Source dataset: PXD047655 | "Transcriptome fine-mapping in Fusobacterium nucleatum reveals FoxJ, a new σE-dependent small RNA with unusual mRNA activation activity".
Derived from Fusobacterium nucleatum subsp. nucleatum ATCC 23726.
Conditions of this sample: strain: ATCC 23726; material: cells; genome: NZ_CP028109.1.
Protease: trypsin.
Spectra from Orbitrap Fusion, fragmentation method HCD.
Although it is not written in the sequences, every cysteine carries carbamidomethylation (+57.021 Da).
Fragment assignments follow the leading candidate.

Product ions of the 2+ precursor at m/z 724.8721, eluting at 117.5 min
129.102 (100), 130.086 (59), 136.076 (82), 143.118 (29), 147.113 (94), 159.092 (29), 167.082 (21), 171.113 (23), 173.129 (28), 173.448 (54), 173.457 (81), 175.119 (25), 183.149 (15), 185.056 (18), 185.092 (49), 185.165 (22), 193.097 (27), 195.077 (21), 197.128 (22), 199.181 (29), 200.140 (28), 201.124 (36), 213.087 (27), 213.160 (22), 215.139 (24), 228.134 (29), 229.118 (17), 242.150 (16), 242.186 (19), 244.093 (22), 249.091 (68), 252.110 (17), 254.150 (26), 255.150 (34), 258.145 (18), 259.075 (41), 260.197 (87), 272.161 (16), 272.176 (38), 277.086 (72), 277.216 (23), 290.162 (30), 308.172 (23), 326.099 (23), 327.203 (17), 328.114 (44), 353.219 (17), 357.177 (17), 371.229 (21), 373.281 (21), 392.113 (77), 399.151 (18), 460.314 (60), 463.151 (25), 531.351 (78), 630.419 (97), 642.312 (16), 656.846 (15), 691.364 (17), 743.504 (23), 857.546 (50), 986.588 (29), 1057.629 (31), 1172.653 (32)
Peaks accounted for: 147.11: y1, 260.20: y2, 373.28: y3, 460.31: y4, 531.35: y5, 630.42: y6, 743.50: y7, 857.55: y8, 986.59: y9, 1057.63: y10, 1172.65: y11, 277.09: b2, 392.11: b3, 463.15: b4, 129.10: y1-18, 130.09: y1-17, 242.19: y2-18, 213.09: b2-64, 259.08: b2-18, 328.11: b3-64, 399.15: b4-64, 249.09: a2, 143.12: internal VA-28, 171.11: internal VA, 173.13: internal SL-28, 185.17: internal IV-28, 200.14: internal NI-28, 201.12: internal SL, 213.16: internal IV, 228.13: internal NI, 244.09: internal EN, 254.15: internal ASL-18, 258.15: internal VAS, 272.16: internal ASL, 327.20: internal NIV, 357.18: internal ENI, 371.23: internal IVAS
Assignment: M(ox)EDAENIVASLLK (prob. 99%)
PTMs: oxidation on M1
Precursor mass error: +4.7 ppm
Share of listed intensity explained: 66%
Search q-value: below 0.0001
Protein match: RNA helicase (HMPREF0397_1226, D5RDE1)
Protein positions: 414-426
Observed mass: 1447.730 Da
Order not fixed by the main ion series: M1-E2